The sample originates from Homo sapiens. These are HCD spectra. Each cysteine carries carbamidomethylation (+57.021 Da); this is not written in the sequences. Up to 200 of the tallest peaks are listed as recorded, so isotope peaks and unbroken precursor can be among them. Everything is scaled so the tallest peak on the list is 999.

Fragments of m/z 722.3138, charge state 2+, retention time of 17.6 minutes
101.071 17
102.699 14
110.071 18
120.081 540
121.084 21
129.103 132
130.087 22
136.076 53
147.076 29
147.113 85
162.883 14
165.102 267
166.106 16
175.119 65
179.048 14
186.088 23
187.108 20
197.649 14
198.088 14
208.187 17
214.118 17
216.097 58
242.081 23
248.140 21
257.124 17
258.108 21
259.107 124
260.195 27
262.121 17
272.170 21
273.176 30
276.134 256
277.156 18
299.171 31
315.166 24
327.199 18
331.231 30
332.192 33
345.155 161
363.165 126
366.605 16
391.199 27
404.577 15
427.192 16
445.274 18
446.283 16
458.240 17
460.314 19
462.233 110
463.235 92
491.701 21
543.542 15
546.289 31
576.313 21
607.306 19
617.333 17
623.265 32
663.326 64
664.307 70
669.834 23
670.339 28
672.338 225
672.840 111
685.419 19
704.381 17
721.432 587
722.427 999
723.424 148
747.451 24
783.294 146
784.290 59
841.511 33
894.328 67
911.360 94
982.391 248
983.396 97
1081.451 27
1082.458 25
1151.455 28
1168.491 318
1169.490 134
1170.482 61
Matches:
#1 FQSVAQCCMGQK - high
Modified residues: only the fixed ones
Monoisotopic mass: 1442.6105 Da
Matched intensity: 46%
Bonds covered: 8 of 11
Measured neutral mass: 1442.613 Da
Order not fixed by the main ion series: F1-Q2, C8-M9, G10-Q11
Assignments:
ion	m/z
y1	147.11
y3	332.19
y5	623.27
y6	783.29
y7	911.36
y8	982.39
y8++	491.70
y9	1081.45
y10	1168.49
b2	276.13
b3	363.17
b4	462.23
y1-H2O	129.10
y1-NH3	130.09
y3-NH3	315.17
y7-NH3	894.33
b2-NH3	259.11
b3-H2O	345.16
b10-H2O	1151.46
a2	248.14
internal-GQ	186.09
internal-SV	187.11
internal-QS-H2O	198.09
internal-QS	216.10
internal-VAQ	299.17
Imm-Q	101.07
Imm-F	120.08
Imm-F iso1	121.08
y8 iso1	983.40
y9 iso1	1082.46
y10 iso1	1169.49